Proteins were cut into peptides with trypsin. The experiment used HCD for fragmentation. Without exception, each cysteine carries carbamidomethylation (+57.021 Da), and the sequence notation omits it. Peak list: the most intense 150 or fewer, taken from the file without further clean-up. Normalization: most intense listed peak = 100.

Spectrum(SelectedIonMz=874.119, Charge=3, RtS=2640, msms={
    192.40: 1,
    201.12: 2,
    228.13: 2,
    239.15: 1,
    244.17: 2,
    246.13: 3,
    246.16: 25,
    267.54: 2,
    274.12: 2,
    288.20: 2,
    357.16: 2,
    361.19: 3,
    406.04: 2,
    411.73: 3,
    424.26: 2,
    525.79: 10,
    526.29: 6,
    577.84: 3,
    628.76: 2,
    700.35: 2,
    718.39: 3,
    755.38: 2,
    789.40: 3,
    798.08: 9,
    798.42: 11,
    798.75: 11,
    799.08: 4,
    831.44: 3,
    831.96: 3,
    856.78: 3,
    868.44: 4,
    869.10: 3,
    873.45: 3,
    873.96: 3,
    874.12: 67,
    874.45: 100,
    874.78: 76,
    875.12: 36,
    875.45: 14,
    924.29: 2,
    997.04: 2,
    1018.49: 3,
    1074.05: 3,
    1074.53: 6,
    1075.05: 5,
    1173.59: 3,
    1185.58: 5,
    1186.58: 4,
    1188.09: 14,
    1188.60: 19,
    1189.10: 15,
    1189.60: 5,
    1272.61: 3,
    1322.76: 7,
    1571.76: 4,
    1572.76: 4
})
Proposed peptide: LDSLRPRPDNALSPEVQEEIDAR
Conf.: 90%
Share of listed intensity explained: 81%
Bonds covered: 8 of 22
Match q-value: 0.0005
Observed mass: 2619.335 Da
Order taken from the database: L1-D2, S3-D9, N10-L12, P14-E15, V16-E19, A22-R23
Annotation: prec 3+ M+1 874.45, prec 3+ M+2 874.78, prec 3+ 874.12, prec 3+ M+3 875.12, y2 246.16, b21 2+ M+1 1188.60, b21 2+ M+2 1189.10, b21 2+ 1188.09, y21 3+ M+1 798.42, y21 3+ M+2 798.75, b9 2+ 525.79, y21 3+ 798.08, b9 2+ M+1 526.29, y10 1185.58, b21 2+ M+3 1189.60, y10 M+1 1186.58, prec-NH3 3+ 868.44, b13 2+ 718.39, b19 2+ 1074.05, y3 361.19, y11 1272.61, b15 2+ 831.44, internal-VQ 228.13, a2 201.12